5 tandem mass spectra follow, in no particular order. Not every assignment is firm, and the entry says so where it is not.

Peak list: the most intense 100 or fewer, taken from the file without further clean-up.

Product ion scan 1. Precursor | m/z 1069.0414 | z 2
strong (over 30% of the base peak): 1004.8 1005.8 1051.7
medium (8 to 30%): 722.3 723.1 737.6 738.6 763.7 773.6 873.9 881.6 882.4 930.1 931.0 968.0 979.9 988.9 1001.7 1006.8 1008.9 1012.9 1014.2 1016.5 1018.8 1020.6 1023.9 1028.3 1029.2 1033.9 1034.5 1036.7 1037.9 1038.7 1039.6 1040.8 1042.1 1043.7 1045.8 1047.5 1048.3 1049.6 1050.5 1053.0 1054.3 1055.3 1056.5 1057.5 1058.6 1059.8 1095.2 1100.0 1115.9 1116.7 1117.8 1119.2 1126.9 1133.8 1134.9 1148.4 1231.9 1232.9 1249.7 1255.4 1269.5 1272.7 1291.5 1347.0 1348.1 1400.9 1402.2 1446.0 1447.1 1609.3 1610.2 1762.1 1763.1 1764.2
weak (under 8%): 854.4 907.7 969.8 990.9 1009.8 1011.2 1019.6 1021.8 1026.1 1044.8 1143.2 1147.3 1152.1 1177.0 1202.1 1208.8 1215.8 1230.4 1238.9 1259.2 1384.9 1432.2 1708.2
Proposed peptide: AGTAEVYVDNLPGLPDNVHR, probability 99%
Monoisotopic mass: 2136.0600 Da
Precursor mass error: +3.9 ppm
Intensity explained: 28%
Stretches of unproven order: G2-E5, V6-Y7, G13-L14, P15-R20
Matched peaks: y(6)+ = 737.6, y(6)+ 13C = 738.6, b(8)-H2O+ = 773.6, y(8)+ = 907.7, y(9)+ = 1004.8, y(9)+ 13C = 1005.8, b(10)+ = 1020.6, y(19)++ = 1033.9, y(10)+ = 1117.8, b(11)+ = 1133.8, b(11)+ 13C = 1134.9, y(11)+ = 1231.9, y(11)+ 13C = 1232.9, y(12)+ = 1347.0, y(12)+ 13C = 1348.1, b(14)+ = 1400.9, y(13)+ = 1446.0, y(15)+ = 1708.2

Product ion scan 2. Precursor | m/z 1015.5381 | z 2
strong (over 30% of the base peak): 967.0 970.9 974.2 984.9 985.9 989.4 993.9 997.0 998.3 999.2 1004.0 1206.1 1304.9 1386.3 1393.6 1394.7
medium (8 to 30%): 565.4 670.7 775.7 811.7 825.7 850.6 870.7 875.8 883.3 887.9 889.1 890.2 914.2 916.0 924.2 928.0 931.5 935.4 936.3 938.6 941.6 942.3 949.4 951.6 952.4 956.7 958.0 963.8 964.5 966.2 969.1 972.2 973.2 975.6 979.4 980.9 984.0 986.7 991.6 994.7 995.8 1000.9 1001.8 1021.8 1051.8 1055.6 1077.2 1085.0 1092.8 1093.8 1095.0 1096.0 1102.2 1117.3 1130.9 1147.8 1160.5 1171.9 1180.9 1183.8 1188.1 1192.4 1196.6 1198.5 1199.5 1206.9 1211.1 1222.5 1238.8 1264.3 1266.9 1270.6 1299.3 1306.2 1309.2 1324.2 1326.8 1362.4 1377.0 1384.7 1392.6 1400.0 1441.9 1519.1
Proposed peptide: AAAAVEGGVVLLETIAEDSSK, probability 90%
Monoisotopic mass: 2029.0579 Da
Precursor mass error: +1.8 ppm
Intensity explained: 9%
Stretches of unproven order: A1-V9, V10-L11, T14-I15, E17-K21
Matched peaks: y(5)+ = 565.4, y(8)+ = 850.6, b(11)+ = 938.6, y(9)+ = 979.4, b(12)+ = 1051.8, b(13)+ = 1180.9, y(12)+ = 1304.9, b(15)+ = 1394.7

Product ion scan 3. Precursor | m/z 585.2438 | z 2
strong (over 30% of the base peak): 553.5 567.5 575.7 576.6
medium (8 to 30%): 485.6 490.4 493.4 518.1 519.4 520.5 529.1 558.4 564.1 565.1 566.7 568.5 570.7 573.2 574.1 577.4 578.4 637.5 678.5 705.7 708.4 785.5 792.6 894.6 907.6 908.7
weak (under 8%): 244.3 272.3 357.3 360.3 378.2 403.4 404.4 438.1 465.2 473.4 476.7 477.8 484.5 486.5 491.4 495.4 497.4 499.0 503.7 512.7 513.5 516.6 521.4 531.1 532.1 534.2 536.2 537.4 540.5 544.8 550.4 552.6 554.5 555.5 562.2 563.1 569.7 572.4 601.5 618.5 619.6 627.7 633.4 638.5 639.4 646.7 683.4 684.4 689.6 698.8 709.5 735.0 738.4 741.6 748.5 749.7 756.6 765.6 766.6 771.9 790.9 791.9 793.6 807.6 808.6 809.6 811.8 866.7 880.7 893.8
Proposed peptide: M[Oxidation]DDSSVGWEK, probability 99%
Monoisotopic mass: 1168.4707 Da
Precursor mass error: +2.0 ppm
Intensity explained: 26%
Stretches of unproven order: M1-D2, E9-K10
Matched peaks: b(3)-H2O+ = 360.3, b(3)+ = 378.2, y(4)+ = 519.4, precursor-H2O++ = 576.6, y(5)+ = 618.5, b(6)-H2O+ = 633.4, y(6)+ = 705.7, b(7)+ = 708.4, b(7)+ 13C = 709.5, y(7)+ = 792.6, y(7)+ 13C = 793.6, b(8)+ = 894.6, y(8)+ = 907.6, y(8)+ 13C = 908.7

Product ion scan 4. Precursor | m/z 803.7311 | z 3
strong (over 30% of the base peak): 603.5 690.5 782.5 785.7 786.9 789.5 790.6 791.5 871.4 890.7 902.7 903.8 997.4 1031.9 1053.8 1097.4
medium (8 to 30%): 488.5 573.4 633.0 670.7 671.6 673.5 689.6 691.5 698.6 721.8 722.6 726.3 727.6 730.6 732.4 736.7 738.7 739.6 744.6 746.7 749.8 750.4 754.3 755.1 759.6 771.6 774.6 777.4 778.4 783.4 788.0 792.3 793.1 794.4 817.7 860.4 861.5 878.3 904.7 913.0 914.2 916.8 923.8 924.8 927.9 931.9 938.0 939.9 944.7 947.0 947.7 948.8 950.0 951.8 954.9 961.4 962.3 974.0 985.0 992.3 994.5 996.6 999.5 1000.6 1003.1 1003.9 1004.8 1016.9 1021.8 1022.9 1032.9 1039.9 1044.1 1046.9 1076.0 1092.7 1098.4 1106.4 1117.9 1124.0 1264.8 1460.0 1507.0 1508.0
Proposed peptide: LAIDDYPYAADGLEIWDAIER, probability 65% or LAINDYPYAADGLEIWDAIER at M+1, probability 20%
The fragments do not clearly separate these candidates.
Matched peaks for the leading candidate: y(4)+ = 488.5, y(5)+ = 603.5, b(6)-H2O+ = 673.5, y(6)+ = 789.5, y(6)+ 13C = 790.6, y(15)++ = 860.4, y(7)+ = 902.7, b(16)++ = 903.8, b(18)++ = 997.4, y(8)+ = 1031.9, y(8)+ 13C = 1032.9, b(19)++ = 1053.8

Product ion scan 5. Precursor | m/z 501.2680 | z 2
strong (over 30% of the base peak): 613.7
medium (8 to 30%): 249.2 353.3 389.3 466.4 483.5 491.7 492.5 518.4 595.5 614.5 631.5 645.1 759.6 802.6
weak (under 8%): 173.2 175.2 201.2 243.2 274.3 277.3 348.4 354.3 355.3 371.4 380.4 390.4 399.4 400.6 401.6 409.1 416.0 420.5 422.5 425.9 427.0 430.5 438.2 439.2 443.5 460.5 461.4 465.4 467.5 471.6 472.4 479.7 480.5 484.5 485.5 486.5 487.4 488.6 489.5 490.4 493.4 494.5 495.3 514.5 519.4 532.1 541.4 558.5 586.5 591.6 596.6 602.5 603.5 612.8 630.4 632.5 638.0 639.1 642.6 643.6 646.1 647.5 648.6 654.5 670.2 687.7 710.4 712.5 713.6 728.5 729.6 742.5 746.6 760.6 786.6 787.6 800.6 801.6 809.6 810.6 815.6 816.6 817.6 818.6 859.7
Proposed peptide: ELQLEDVR, probability 99%
Monoisotopic mass: 1000.5189 Da
Precursor mass error: +2.5 ppm
Intensity explained: 55%
Stretches of unproven order: E1-L2, V7-R8
Matched peaks: y(2)+ = 274.3, b(3)-H2O+ = 353.3, y(3)+ = 389.3, y(3)+ 13C = 390.4, b(4)-H2O+ = 466.4, precursor-H2O++ = 492.5, y(4)+ = 518.4, y(4)+ 13C = 519.4, b(5)-H2O+ = 595.5, b(5)-H2O+ 13C = 596.6, b(5)+ = 613.7, b(5)+ 13C = 614.5, y(5)+ = 631.5, y(5)+ 13C = 632.5, b(6)-H2O+ = 710.4, b(6)+ = 728.5, b(6)+ 13C = 729.6, y(6)+ = 759.6, b(7)-H2O+ = 809.6

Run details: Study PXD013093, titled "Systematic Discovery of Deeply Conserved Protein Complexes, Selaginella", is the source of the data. organism=Selaginella moellendorffii. The sample was digested using trypsin. Spectra were acquired on Orbitrap Fusion Lumos. Fragment tolerance: 0.5 m/z.